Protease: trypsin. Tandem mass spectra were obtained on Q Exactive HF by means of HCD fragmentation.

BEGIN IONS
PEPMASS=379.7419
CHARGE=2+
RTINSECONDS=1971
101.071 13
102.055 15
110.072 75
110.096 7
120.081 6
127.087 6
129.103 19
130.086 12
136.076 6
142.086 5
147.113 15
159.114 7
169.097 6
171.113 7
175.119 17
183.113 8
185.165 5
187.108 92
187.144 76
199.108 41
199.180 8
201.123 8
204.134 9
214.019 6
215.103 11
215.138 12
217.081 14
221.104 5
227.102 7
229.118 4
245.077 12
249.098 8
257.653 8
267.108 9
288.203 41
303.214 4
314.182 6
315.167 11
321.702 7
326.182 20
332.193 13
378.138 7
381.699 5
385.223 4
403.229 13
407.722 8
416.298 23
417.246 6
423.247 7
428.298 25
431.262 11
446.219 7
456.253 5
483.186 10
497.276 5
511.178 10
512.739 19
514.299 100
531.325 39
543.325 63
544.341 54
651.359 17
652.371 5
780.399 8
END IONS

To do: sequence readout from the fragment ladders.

Neutral mass 757.469 Da (precursor m/z 379.7419, 2+).

y fragments, read from the C-terminus, starting with one water and one proton (19.018):
y1 147.113: +128.095 = K
y2 204.134: +57.021 = G
y3 332.193: +128.059 = Q
y4 431.262: +99.069 = V
y5 544.341: +113.079 = L/I
From the last y ion up to MH+: 214.14 = a gap, perhaps L/I + T

The steps fix (214.14 Da)LVQGK, where a mass stands for residues that they leave open. Leu and Ile weigh the same, so both are written L.

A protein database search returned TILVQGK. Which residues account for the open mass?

TI weighs 214.132, for the gap of 214.14.
Total: 757.470 Da calculated, 757.469 Da from the precursor.

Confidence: confident, 99%
Annotation:
  147.113 y1
  204.134 y2
  332.193 y3
  431.262 y4
  544.341 y5
  215.138 b2
  129.103 y1-H2O
  130.086 y1-NH3
  187.108 y2-NH3
  314.182 y3-H2O
  315.167 y3-NH3
  187.144 a2
  101.071 Imm-Q